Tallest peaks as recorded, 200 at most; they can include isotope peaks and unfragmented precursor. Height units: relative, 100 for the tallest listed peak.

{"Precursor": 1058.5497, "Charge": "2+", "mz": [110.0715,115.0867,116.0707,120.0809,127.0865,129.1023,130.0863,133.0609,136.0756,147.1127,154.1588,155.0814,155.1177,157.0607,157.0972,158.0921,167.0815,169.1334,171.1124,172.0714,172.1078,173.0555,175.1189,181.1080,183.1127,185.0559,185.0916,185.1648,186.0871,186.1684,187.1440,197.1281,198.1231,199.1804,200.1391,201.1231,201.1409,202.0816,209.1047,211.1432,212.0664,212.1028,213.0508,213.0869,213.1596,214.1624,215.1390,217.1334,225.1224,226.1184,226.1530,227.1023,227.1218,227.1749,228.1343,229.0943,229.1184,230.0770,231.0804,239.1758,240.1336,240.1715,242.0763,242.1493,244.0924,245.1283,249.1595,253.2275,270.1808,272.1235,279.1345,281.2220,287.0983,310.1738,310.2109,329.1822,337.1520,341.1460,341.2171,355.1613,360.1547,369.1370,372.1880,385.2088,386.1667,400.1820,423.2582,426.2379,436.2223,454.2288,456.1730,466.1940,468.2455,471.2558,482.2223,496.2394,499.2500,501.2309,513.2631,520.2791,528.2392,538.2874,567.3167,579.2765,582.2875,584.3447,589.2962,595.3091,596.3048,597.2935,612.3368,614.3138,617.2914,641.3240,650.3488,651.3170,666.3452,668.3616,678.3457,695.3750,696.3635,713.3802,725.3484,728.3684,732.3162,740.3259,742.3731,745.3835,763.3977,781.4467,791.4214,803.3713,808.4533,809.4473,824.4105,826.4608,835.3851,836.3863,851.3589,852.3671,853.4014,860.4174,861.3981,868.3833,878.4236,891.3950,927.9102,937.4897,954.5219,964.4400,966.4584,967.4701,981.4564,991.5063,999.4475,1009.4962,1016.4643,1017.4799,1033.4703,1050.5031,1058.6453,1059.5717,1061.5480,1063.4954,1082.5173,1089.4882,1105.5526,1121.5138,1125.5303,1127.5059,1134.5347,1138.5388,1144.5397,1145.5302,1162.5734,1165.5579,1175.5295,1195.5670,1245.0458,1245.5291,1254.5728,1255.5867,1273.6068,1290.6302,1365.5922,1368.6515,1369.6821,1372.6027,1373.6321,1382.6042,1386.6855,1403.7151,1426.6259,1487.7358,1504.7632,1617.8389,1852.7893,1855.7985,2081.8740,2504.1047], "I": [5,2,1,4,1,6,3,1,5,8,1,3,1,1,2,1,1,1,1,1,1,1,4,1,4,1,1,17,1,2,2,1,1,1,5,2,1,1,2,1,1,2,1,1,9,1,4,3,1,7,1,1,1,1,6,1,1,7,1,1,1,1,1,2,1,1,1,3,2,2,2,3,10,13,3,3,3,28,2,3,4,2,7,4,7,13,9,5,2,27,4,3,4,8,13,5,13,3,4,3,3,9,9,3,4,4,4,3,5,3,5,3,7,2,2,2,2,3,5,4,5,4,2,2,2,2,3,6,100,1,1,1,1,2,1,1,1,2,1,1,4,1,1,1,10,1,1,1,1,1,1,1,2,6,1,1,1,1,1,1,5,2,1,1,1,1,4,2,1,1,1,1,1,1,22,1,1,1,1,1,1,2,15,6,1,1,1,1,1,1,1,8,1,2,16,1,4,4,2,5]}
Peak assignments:
y1 +K: 147.1127
y2 +Y: 310.1738
y3 +L: 423.2582
y4 +D: 538.2874
y5 +Q: 666.3452
y6 +P: 763.3977
y7 +D: 878.4236
y8 +L: 991.5063
y9 +N: 1105.5526
y10 +G: 1162.5734
y11 +Q: 1290.6302
y12 +L: 1403.7151
y13 +T: 1504.7632
y14 +I: 1617.8389
b2 +IV: 213.1596
b3 +G: 270.1808
b4 +D: 385.2088
b5 +N: 499.2500
b6 +I: 612.3368
b7 +T: 713.3802
b8 +L: 826.4608
b9 +Q: 954.5219
y1-H2O: 129.1023
y1-NH3: 130.0863
y4-H2O: 520.2791
y6-H2O: 745.3835
y7-H2O: 860.4174
y7-NH3: 861.3981
y11-NH3: 1273.6068
y12-NH3: 1386.6855
y13-NH3: 1487.7358
b5-NH3: 482.2223
b6-NH3: 595.3091
b7-H2O: 695.3750
b8-H2O: 808.4533
b9-NH3: 937.4897
a2: 185.1648
a5: 471.2558
a6: 584.3447
internal VG: 157.0972
internal QG-CO: 158.0921
internal GN: 172.0714
internal GD: 173.0555
internal DP-CO: 185.0916
internal QG: 186.0871
internal IT-CO: 187.1440
internal IT-H2O: 197.1281
internal PQ-CO: 198.1231
internal NI-CO: 200.1391
internal LD-CO: 201.1231
internal DN-CO: 202.0816
internal DP: 213.0869
internal IT: 215.1390
internal PQ: 226.1184
internal NI: 228.1343
internal LD: 229.1184
internal DN: 230.0770
internal LQ: 242.1493
internal QD: 244.0924
internal VGD: 272.1235
internal GDN: 287.0983
internal NIT: 329.1822
internal DPQ: 341.1460
internal VGDN: 386.1667
internal GDNI: 400.1820
internal LDPQ: 454.2288
internal DPQD: 456.1730
internal PQDLY: 617.2914
imm. Y: 136.0756
a2 iso1: 186.1684
internal NI-CO iso1: 201.1409
b2 iso1: 214.1624
internal PQ iso1: 227.1218
internal DN iso1: 231.0804
Top hit: IVGDNITLQGNLDPQDLYK, 99%
Modified residues: none
Calculated mass: 2115.0848 Da
Mass error: +0.0 ppm
Backbone bonds with an ion: 17 of 18
Observed mass: 2115.085 Da
Stretches of unproven order: I1-V2

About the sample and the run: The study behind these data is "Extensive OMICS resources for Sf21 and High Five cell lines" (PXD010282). Organisms in this study: Spodoptera frugiperda and Trichoplusia ni. Digestion was done with trypsin. Note that fragments of known charge are reported as if singly charged.